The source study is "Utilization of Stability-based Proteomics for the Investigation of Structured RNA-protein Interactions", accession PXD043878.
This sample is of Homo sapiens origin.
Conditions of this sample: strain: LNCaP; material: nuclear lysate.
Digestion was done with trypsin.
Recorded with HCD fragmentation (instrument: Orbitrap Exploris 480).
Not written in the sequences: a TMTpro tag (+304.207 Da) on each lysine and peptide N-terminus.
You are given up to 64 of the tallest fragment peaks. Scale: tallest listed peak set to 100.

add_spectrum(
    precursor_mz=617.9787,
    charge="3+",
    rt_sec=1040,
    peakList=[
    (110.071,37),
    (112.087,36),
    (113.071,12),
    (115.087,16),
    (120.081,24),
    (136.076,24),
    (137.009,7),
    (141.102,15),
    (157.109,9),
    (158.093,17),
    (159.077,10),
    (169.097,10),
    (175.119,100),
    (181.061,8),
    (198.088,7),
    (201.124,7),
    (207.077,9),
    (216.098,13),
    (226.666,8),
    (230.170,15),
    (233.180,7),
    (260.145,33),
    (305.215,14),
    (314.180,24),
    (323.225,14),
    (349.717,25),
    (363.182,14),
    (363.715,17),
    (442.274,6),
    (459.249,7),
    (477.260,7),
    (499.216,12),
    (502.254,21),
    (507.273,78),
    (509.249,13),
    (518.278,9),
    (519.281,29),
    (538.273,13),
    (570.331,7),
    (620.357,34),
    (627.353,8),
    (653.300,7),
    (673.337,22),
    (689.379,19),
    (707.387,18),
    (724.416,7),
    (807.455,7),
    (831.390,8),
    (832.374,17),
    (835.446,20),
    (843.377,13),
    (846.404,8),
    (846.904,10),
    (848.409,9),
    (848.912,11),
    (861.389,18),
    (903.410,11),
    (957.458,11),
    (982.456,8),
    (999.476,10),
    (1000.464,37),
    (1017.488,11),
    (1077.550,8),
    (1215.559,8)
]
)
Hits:
- SDISQPASQDGMRR	probable
Modifications: only the fixed ones; Calculated mass: 1850.9229 Da; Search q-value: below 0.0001; Organism: Homo sapiens; Observed mass: 1850.914 Da; Order taken from the database: S1-D2, P6-D10, G11-R13
Explained peaks: y1+ at 175.119, y4+ at 519.281, y4++ at 260.145, y9+ at 1017.488, y9++ at 509.249, y12++ at 673.337, b2+ at 507.273, b3+ at 620.357, b4+ at 707.387, b5+ at 835.446, y1-H2O+ at 157.109, y1-NH3+ at 158.093, y4-NH3+ at 502.254, y7-H2O+ at 831.390, y7-NH3+ at 832.374, y8-NH3+ at 903.410, y9-H2O+ at 999.476, y9-NH3+ at 1000.464, y11-NH3+ at 1215.559, b4-H2O+ at 689.379, a5+ at 807.455, int PA-CO at 141.102, int AS at 159.077, int PA at 169.097, int SQ-H2O at 198.088, int IS at 201.124, int SQ at 216.098, int PASQD at 499.216, imm R-NH3 at 112.087, tag ion at 305.215